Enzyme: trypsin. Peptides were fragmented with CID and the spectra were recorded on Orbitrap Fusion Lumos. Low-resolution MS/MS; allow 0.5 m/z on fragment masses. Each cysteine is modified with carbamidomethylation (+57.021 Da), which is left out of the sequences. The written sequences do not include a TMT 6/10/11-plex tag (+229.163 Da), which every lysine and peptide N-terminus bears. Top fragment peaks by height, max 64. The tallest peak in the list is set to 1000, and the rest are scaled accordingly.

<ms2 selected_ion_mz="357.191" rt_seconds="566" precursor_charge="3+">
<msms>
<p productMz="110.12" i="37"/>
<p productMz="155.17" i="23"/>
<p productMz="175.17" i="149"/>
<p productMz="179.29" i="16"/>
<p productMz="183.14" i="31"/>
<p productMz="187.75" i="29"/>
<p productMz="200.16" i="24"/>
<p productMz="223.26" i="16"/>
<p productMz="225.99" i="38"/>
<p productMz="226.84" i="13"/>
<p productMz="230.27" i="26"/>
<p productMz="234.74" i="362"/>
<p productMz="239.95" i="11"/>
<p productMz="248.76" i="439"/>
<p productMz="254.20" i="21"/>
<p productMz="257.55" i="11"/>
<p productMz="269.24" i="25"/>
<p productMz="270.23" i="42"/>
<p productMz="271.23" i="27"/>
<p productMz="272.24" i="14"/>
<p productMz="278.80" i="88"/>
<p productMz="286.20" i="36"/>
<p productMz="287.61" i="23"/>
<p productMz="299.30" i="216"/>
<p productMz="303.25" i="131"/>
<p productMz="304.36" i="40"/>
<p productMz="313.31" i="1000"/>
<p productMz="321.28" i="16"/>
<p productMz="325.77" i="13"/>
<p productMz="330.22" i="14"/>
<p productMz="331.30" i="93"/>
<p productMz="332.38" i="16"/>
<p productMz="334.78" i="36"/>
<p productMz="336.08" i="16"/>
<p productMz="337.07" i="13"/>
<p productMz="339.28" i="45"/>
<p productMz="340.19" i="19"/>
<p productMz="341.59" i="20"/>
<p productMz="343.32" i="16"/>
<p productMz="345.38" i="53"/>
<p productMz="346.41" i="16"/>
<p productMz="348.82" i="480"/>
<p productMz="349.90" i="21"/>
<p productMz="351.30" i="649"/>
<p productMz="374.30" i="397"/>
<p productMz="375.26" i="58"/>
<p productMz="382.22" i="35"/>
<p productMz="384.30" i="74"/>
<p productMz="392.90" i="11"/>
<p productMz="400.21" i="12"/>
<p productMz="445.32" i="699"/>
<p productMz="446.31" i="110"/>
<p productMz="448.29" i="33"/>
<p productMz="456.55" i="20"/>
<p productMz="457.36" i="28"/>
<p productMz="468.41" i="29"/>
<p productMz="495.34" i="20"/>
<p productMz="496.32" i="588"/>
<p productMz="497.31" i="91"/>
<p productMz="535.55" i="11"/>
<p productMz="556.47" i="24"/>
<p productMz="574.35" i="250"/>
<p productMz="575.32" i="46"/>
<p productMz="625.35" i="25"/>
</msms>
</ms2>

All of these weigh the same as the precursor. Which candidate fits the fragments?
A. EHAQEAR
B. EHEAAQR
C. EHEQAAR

B - EHEAAQR. Count the b and y ions that match: 8 for A, 15 for B and 10 for C.

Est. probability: 0.99
Fragment assignments: b3++ at 313.31, y4 at 445.32, p-H2O+++ at 351.30, b2 at 496.32, b4++ at 348.82, b2++ at 248.76, y3 at 374.30, y5 at 574.35, y1 at 175.17, y2 at 303.25, y4 isotope at 446.31, a1 at 331.30, b2 isotope at 497.31, y5-H2O++ at 278.80, b5++ at 384.30, y5 isotope at 575.32, immonium H at 110.12, y2-NH3 at 286.20, b6++ at 448.29, a2 at 468.41, b3 at 625.35